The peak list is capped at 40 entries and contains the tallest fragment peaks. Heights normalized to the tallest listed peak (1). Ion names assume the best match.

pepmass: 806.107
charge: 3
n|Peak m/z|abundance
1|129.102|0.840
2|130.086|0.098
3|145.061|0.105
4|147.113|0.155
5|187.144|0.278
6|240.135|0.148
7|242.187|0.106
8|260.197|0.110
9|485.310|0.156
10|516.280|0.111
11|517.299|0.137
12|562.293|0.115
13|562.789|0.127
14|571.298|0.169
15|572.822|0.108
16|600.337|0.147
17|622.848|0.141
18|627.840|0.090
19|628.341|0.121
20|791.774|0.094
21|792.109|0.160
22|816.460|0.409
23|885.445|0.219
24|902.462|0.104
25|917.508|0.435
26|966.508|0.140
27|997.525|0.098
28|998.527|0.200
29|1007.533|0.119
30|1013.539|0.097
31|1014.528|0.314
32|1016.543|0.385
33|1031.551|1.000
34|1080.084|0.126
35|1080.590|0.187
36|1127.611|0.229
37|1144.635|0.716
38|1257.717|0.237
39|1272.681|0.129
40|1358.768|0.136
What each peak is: no assignments
ID: not identified
Measured neutral mass: 2415.299 Da

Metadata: Sample source (organism): Borreliella burgdorferi.